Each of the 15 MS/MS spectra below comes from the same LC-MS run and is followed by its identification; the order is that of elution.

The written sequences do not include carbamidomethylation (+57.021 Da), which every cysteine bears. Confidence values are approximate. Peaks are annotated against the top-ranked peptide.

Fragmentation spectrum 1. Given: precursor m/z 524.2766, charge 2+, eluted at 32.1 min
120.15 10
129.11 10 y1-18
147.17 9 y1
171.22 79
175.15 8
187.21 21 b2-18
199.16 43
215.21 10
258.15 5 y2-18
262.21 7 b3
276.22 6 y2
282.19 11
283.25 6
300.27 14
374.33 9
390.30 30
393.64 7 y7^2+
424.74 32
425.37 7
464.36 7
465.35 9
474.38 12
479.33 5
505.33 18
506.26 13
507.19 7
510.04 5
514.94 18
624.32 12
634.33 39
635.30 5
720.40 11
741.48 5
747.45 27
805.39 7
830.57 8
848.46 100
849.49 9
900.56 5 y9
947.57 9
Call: FGGPAVKDEK
P(correct): 0.90

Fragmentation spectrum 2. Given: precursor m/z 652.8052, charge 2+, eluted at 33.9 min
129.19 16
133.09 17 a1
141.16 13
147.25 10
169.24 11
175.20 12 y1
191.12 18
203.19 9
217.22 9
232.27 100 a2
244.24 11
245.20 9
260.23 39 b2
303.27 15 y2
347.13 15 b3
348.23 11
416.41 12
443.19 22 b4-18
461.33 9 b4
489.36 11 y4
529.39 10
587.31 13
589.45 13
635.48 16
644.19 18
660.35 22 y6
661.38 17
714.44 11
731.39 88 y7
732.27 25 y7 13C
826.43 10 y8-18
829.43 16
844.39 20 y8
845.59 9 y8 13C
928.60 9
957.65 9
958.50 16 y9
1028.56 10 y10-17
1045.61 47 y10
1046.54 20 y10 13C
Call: CVSNIAGNGEQR
P(correct): 0.99

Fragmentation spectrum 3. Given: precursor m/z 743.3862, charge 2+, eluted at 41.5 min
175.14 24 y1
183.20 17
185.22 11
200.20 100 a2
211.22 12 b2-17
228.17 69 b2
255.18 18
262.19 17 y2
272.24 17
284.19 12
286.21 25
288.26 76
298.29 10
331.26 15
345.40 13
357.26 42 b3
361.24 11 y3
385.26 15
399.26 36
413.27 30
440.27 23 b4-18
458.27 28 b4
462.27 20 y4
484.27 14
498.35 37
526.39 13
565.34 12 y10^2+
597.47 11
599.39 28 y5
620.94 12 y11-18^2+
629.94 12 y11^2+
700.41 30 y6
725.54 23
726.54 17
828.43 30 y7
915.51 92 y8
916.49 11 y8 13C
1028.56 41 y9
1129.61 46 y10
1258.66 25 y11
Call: NLETLSQTHTVSR
P(correct): 0.99

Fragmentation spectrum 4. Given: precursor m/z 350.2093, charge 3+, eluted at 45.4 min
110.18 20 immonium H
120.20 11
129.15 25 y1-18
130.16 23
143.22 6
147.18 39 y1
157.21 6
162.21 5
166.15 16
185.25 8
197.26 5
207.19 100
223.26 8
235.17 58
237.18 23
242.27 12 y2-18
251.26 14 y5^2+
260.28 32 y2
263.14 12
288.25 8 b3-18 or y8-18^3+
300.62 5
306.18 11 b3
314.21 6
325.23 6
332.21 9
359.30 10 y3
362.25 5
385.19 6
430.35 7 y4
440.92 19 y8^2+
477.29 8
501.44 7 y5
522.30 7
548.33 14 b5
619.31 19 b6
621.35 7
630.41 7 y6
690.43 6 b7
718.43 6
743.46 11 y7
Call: APHLEAAVLK
P(correct): 0.99

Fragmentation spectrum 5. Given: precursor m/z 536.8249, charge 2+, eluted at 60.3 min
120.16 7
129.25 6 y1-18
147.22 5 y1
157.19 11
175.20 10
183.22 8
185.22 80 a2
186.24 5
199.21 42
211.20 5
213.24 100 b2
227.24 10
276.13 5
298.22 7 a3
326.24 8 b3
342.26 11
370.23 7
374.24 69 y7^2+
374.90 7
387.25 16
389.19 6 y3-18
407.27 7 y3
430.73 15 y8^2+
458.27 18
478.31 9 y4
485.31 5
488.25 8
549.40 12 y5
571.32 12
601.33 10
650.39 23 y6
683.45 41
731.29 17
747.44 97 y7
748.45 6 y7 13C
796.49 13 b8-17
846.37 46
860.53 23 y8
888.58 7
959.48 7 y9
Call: LVLPTAAM(+15.99)IK
P(correct): 0.99

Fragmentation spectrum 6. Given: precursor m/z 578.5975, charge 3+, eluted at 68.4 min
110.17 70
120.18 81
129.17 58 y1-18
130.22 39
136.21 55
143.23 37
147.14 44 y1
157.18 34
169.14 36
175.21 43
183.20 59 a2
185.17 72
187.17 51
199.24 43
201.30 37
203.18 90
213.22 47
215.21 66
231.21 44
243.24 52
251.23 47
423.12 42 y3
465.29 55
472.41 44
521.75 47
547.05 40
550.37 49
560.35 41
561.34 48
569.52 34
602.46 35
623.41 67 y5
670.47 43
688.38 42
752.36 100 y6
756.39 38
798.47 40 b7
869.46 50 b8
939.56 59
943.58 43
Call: LPDDVEEAIEAEM(+15.99)EK
P(correct): 0.90

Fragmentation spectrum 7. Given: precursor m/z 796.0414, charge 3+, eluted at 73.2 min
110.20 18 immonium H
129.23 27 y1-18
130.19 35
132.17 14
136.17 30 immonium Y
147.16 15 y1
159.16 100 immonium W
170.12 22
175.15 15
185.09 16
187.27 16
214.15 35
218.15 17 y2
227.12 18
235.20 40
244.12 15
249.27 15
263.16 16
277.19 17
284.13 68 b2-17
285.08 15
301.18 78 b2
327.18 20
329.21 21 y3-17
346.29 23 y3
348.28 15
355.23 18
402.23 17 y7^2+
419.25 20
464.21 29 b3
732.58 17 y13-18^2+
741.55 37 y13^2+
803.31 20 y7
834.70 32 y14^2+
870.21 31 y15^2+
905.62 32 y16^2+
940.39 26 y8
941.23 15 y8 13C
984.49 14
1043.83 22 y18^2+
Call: WNYLAAWGYALHHNNNDQAK
P(correct): 0.99

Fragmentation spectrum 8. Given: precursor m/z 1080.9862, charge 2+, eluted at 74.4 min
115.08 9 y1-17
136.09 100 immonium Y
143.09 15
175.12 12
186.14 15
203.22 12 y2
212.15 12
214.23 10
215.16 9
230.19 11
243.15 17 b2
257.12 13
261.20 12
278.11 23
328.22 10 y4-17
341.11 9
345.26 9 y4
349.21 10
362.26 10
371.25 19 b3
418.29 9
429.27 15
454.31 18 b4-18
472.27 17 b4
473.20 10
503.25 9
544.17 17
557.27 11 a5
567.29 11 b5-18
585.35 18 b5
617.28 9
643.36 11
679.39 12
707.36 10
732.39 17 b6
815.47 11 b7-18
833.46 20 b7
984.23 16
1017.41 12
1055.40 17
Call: LEQTLM(+15.99)TPDTDDYYNAAAL
P(correct): 0.90

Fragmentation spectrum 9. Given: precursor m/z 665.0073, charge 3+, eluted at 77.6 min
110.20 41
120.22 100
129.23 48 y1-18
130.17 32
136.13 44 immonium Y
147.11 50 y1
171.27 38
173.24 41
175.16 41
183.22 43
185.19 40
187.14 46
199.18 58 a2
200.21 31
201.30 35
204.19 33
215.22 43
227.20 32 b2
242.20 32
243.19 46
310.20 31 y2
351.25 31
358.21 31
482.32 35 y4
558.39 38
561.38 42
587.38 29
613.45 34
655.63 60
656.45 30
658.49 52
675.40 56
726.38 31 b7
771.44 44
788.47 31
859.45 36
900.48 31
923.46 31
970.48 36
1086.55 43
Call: LLEELGAITADEQQTAYK
P(correct): 0.90

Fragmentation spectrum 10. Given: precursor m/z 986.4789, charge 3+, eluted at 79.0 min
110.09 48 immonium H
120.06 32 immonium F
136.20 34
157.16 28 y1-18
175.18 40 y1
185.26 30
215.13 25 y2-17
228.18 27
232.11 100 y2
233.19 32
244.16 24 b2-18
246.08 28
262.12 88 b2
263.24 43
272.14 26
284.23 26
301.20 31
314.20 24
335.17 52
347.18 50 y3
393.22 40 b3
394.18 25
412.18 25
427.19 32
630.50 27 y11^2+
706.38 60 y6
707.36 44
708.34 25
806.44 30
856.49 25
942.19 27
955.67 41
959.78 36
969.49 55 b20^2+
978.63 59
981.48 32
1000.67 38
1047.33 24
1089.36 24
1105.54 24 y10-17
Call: FNMLASTGHGAGGLLLTGHTDTVPFDDGR
P(correct): 0.90

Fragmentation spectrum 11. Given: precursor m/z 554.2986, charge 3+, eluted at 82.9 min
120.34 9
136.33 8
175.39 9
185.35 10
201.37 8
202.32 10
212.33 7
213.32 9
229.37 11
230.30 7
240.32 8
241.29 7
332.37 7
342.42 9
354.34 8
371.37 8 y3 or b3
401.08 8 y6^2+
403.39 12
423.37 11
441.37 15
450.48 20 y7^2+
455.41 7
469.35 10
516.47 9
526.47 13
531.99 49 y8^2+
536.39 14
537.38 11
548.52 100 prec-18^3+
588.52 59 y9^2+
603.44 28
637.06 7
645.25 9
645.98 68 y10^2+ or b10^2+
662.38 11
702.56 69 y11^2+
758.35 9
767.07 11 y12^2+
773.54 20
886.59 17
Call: QELDLYVCLRPVR
P(correct): 0.99

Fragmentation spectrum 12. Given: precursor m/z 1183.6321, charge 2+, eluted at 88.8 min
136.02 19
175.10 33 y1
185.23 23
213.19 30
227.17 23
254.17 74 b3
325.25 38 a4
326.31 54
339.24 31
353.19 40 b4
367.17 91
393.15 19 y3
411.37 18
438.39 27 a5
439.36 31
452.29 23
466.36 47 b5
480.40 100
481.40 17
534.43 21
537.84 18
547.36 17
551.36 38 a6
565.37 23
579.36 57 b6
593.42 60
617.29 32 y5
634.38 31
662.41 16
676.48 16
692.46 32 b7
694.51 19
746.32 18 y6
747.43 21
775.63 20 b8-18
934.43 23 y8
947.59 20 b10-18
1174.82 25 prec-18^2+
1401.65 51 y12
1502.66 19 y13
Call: VPGVLLLTATPEQLGMESHFAR
P(correct): 0.99

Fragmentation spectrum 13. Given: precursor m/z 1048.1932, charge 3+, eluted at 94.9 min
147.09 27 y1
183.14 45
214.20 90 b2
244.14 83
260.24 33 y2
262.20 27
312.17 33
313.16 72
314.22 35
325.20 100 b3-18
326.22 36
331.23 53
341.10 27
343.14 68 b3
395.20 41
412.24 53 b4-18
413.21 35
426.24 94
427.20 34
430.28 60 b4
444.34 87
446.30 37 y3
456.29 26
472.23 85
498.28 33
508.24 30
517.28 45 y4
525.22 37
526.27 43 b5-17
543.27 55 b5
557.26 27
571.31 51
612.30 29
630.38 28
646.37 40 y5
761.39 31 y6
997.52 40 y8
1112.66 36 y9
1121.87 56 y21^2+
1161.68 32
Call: VNESLLSGTPINFVGTATAGTDHVDEAWLK
P(correct): 0.90

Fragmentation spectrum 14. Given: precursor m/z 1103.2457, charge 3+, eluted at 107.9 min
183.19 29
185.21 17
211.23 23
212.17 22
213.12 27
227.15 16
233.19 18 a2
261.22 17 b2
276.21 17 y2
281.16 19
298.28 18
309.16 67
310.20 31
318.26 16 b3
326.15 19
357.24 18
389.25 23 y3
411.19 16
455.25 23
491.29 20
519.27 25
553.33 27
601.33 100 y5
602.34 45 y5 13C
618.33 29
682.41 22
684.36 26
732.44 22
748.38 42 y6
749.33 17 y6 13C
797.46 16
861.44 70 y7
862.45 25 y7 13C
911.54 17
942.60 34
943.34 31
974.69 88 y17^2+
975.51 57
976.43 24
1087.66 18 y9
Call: FIGMTEPSIIAAEPPNPLVNELIIM(+15.99)PDIEK
P(correct): 0.90

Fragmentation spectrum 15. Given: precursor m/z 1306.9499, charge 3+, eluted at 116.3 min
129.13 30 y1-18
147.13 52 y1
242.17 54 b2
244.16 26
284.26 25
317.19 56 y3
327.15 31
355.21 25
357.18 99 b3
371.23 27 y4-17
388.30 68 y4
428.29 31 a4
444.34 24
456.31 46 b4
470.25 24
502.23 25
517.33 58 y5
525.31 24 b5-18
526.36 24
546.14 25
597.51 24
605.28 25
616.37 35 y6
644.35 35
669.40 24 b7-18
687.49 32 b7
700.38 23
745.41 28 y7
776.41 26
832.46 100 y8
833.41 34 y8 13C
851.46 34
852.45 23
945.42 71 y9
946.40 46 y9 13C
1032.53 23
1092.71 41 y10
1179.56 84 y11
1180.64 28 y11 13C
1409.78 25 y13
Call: LQDVSGSSDDGETTITLSSSESELATESFLSEVEAGLK
P(correct): 0.90

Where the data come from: Organism(s): Salmonella phage SPN3US. Experimental condition: material: cells; medium: M9CA medium with glucose. Protein digestion was performed with trypsin. Note that the instrument was Orbitrap Fusion Lumos. Fragment m/z values are accurate only to about 0.5.